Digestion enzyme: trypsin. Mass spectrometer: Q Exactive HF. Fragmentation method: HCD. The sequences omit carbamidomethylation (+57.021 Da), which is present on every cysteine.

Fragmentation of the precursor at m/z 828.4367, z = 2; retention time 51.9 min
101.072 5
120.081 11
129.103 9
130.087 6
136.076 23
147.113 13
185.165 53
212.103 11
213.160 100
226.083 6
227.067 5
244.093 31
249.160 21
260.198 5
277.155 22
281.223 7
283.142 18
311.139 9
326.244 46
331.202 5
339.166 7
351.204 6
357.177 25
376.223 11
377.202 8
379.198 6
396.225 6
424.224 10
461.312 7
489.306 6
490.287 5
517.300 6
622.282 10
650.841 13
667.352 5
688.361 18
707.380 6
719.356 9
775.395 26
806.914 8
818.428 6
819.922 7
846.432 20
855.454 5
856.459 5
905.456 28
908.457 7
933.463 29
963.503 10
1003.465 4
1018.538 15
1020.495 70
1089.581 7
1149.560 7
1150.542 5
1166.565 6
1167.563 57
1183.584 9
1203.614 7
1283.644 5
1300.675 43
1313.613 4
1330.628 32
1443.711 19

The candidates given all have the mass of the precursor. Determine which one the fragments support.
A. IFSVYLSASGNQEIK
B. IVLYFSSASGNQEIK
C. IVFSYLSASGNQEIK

B, sequence IVLYFSSASGNQEIK.

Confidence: firm
Annotated peaks:
101.072  immonium Q
120.081  immonium F
129.103  y1-H2O
130.087  y1-NH3
136.076  immonium Y
147.113  y1
185.165  a2
213.160  b2
249.160  internal-LY-CO
260.198  y2
277.155  internal-LY
283.142  internal-YF-CO
311.139  internal-YF
326.244  b3
376.223  internal-VLY
379.198  y7-H2O++
424.224  internal-LYF
461.312  a4
489.306  b4
517.300  y4
688.361  y6
775.395  y7
819.922  p-NH3++
846.432  y8
933.463  y9
1003.465  y10-NH3
1020.495  y10
1149.560  y11-H2O
1150.542  y11-NH3
1167.563  y11
1313.613  y12-NH3
1330.628  y12
1443.711  y13
Probably co-isolated: QDLPNALSVNDITEK, 2+, precursor 828.92. Ions: b2 244.093, b3 357.177, y3 377.202, y4 490.287, y6 719.356, y7 818.428, y8 905.456, y9 1018.538, y10 1089.581, y12 1300.675